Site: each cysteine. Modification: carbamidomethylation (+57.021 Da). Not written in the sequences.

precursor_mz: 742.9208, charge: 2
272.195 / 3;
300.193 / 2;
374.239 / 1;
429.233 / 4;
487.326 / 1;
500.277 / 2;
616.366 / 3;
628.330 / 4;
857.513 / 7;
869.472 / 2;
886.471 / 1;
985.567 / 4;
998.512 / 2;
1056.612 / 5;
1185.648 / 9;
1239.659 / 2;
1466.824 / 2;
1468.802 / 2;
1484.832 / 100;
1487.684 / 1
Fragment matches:
  374.239 y3 +QVK
  487.326 y4 +L
  616.366 y5 +E
  857.513 y7 +LQ
  985.567 y8 +Q
  1056.612 y9 +A
  1185.648 y10 +E
  300.193 b2 +K(lac)V
  429.233 b3 +E
  500.277 b4 +A
  628.330 b5 +Q
  869.472 b7 +LQ
  998.512 b8 +E
  1239.659 b10 +LQ
  272.195 a2
  1484.832 precursor
ID: K(lac)VEAQLQELQVK (prob. 85%); else anything else (prob. 15%)
Mods: lactylation on K1
Calculated monoisotopic mass: 1483.8246 Da
Matched intensity: 95%
Protein: Myosin-9 (Myh9, Q8VDD5)
Location: 1249-1260
Observed mass: 1483.827 Da

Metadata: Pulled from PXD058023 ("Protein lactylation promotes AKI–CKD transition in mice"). Species of origin: Mus musculus. Sample details: material: kidney. Protein digestion was performed with trypsin. Spectra were acquired on timsTOF Pro. Fragment peaks have been charge-reduced to 1+ wherever their charge could be determined.